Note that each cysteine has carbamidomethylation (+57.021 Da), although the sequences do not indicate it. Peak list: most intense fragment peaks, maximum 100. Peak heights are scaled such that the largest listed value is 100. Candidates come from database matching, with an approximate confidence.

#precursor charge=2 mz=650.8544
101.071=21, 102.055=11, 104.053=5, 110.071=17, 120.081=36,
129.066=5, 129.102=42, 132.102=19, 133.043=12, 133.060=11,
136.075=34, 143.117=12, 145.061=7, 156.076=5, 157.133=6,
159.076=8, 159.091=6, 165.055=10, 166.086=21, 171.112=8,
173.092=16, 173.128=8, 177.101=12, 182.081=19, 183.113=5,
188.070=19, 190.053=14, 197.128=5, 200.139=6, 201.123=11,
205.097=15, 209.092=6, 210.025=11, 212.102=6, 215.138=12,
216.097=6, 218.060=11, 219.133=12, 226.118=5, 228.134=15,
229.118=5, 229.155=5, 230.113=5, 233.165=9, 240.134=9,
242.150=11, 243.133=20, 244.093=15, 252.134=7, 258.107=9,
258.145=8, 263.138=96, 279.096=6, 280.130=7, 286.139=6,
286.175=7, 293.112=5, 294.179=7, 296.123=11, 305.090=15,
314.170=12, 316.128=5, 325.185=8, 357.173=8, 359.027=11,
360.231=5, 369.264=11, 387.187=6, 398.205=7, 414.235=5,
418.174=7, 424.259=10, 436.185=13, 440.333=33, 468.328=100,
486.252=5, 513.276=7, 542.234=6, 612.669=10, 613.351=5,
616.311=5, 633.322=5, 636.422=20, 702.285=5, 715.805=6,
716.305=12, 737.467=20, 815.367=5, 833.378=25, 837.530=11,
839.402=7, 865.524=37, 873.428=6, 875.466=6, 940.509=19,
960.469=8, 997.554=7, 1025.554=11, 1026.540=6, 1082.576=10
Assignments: 132.102: y1 +L; 219.133: y2 +S; 436.185: y4 +CG; 833.378: y8; 369.264: b3 +RLV; 468.328: b4 +V; 636.422: b6 +PA; 737.467: b7 +T; 865.524: b8 +Q; 1025.554: b9 +C; 513.276: b9++; 1082.576: b10 +G; 201.123: y2-H2O; 258.145: y3-H2O; 418.174: y4-H2O; 815.367: y8-H2O; 360.231: b7-H2O++; 424.259: b8-H2O++; 440.333: a4; 837.530: a8; 997.554: a9; 305.090: CGS internal; 398.205: PATQ internal; 101.071: imm. Q; 133.043: imm. C(cam)
Ranking:
  RLVVPATQCGSL: 99%
PTMs: only the fixed ones
Chemical formula: C55H97N17O17S
Calculated monoisotopic mass: 1299.6969 Da
Error: -2.0 ppm
Bonds covered: 8 of 11
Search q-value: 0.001
Protein: Poly(rC)-binding protein 1 (PCBP1, Q15365)
Residues the ladder does not order: R1-V3, P5-A6

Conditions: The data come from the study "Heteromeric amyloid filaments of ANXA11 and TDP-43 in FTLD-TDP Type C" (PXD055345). The sample comes from Homo sapiens. Sample conditions: material: prefrontal cortex, sarkosyl-insoluble filament extract; clinical group: FTLD-TDP type C; extract: sarkosyl-insoluble, chymotrypsin digest; fraction: 1. Protease: chymotrypsin. Data were collected with HCD fragmentation on Q Exactive Plus.